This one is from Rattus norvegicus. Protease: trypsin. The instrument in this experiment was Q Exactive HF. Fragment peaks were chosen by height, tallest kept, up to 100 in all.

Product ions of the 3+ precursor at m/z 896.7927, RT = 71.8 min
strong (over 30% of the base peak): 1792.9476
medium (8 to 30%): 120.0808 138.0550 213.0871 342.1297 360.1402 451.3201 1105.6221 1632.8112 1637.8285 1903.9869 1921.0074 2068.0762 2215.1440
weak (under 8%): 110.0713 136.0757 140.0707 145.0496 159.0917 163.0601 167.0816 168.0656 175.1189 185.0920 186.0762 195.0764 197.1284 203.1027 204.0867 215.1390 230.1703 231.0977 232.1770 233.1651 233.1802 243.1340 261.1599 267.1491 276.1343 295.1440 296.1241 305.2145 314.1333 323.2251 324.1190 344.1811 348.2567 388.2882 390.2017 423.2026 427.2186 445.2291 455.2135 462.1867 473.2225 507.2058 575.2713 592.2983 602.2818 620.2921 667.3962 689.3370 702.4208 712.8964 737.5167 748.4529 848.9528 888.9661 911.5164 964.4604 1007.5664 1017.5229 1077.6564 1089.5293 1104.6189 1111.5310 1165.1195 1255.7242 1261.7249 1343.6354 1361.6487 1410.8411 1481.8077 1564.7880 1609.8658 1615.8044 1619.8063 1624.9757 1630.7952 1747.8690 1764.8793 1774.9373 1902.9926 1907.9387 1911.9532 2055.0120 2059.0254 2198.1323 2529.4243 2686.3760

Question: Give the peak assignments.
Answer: 120.0808: imm F | 136.0757: imm Y | 203.1027: a2 | 213.0871: b2-H2O | 231.0977: b2 | 305.2145: cleaved tag | 342.1297: b3-H2O | 344.1811: int TEI | 360.1402: b3 | 390.2017: int EIF | 423.2026: int FFQ | 445.2291: a4 | 451.3201: y1 | 455.2135: b4-H2O | 473.2225: b4 | 592.2983: a5 | 602.2818: b5-H2O | 620.2921: b5 | 667.3962: y3 | 689.3370: int PSQGYR | 712.8964: y9²⁺ | 848.9528: y12²⁺ | 888.9661: y13-NH3²⁺ | 911.5164: y5 | 1105.6221: y7 | 1165.1195: y17²⁺ | 1261.7249: y8 | 1481.8077: y10 | 1609.8658: y11 | 1903.9869: y14-H2O | 2198.1323: y16-H2O

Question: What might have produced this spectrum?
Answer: ETEIFFQPSQGYRPPPFSEK[+304.2071] (99%)

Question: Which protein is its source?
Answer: Dmx-like 2 (Dmxl2, F1M3W5), residues 874 to 893 (shared; other genes: 1).

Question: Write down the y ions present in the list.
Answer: y1, y3, y5, y7, y8, y9, y10, y11, y12 and y17.

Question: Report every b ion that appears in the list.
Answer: b2, b3, b4 and b5.